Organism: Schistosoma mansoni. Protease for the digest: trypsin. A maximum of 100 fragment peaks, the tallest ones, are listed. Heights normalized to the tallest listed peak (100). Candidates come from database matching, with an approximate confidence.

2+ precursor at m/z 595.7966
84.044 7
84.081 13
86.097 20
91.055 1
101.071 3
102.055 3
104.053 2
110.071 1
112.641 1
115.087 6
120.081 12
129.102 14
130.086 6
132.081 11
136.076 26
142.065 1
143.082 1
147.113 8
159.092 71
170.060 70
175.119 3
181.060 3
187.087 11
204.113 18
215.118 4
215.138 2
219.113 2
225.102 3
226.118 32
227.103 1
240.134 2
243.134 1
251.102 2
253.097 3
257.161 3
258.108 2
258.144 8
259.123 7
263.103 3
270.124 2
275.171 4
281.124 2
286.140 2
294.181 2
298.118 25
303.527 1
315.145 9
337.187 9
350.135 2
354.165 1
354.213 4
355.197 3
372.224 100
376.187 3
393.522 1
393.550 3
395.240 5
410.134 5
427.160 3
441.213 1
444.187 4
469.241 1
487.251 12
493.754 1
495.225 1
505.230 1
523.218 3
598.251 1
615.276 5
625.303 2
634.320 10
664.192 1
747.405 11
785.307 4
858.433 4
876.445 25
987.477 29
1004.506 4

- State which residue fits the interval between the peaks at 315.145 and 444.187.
  Peak-to-peak difference 129.042; matches glutamate (E), residue mass 129.043.

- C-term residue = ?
  Lysine, K.

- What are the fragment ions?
  147.113 (y1), 275.171 (y2), 372.224 (y3), 487.251 (y4), 634.320 (y5), 747.405 (y6), 876.445 (y7), 1004.506 (y8), 315.145 (b2), 444.187 (b3), 129.102 (y1-H2O), 130.086 (y1-NH3), 257.161 (y2-H2O), 258.144 (y2-NH3), 354.213 (y3-H2O), 355.197 (y3-NH3), 469.241 (y4-H2O), 858.433 (y7-H2O), 987.477 (y8-NH3), 493.754 (y8-H2O(2+)), 298.118 (b2-NH3), 427.160 (b3-NH3), 215.138 (internal EL-CO), 226.118 (internal PQ), 243.134 (internal EL), 258.108 (internal QE), 263.103 (internal FD), 376.187 (internal LFD), 505.230 (internal ELFD), 84.044 (imm(E-H2O)), 84.081 (imm(K-NH3)), 86.097 (imm(L/I)), 101.071 (imm(Q)), 102.055 (imm(E)), 120.081 (imm(F)), 159.092 (imm(W))

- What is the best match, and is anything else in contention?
  WQELFDPQK
Posterior probability: 99%

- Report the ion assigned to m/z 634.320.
  m/z 634.320 is due to y5, that is, the last 5 residues (FDPQK), charge 1+.